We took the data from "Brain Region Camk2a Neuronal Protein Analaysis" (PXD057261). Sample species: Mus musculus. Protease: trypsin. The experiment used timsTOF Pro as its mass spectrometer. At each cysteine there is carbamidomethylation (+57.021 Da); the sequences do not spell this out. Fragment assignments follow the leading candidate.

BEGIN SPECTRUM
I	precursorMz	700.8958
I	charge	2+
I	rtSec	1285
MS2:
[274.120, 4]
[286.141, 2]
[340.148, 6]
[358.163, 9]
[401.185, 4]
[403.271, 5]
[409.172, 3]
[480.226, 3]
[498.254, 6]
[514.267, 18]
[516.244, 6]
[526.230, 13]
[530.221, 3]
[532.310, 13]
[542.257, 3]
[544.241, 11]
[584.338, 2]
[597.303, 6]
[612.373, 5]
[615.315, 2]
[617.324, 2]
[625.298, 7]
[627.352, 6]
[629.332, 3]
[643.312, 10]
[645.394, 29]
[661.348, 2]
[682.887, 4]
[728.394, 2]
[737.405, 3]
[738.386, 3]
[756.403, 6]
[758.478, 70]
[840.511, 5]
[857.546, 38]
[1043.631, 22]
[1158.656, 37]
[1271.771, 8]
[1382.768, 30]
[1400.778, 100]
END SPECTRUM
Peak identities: y3 +QKK at 403.271; y4 +E at 532.310; y5 +L at 645.394; y6 +L at 758.478; y7 +V at 857.546; y8 +W at 1043.631; y9 +D at 1158.656; b3 +EID at 358.163; b4 +W at 544.241; b5 +V at 643.312; b6 +L at 756.403; y7-NH3 at 840.511; b3-H2O at 340.148; b4-H2O at 526.230; b5-H2O at 625.298; b6-H2O at 738.386; a4 at 516.244; a5 at 615.315; precursor at 1400.778; internal-DWV at 401.185; internal-IDWV at 514.267
Likeliest peptide: EIDWVLLEQKK
Probability: 99%
PTMs: none | Molecular formula: C65H105N15O19 | Matched intensity: 81% | Bond coverage: 7 of 10 | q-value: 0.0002 | Source protein: Protein kinase C epsilon type (Prkce, P16054) | Protein's organism: Mus musculus | Residues whose order the peaks leave open: E1-I2, Q9-K11